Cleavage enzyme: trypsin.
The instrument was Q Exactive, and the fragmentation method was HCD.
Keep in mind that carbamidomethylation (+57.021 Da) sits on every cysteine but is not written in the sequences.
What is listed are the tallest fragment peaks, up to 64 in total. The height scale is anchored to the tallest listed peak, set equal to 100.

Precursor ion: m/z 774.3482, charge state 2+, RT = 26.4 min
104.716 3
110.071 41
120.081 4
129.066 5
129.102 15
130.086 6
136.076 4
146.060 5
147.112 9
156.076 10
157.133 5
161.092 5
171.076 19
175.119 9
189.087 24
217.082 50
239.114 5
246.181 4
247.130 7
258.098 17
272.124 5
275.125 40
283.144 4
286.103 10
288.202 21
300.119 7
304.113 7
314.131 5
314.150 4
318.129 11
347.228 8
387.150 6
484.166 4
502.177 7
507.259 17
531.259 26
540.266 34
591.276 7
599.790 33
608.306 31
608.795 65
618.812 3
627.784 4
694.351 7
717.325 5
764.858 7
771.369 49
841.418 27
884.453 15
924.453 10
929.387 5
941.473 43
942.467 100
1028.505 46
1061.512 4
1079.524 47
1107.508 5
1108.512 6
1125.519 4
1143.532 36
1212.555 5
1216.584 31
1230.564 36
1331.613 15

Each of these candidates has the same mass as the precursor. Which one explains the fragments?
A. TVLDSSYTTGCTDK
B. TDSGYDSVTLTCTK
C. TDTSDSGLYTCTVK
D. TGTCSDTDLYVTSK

Candidate C: TDTSDSGLYTCTVK.

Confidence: confident, 99%
Annotated peaks: 129.102 -> y1-18 | 130.086 -> y1-17 | 136.076 -> Imm-Y | 147.112 -> y1 | 189.087 -> a2 | 217.082 -> b2 | 246.181 -> y2 | 286.103 -> int. DTS-18 | 300.119 -> b3-18 | 304.113 -> int. DTS | 318.129 -> b3 | 347.228 -> y3 | 387.150 -> b4-18 | 502.177 -> b5-18 | 507.259 -> y4 | 591.276 -> y5-17 | 608.306 -> y5 | 771.369 -> y6 | 884.453 -> y7 | 924.453 -> y8-17 | 941.473 -> y8 | 1028.505 -> y9 | 1125.519 -> y10-18 | 1143.532 -> y10 | 1212.555 -> y11-18 | 1230.564 -> y11 | 1331.613 -> y12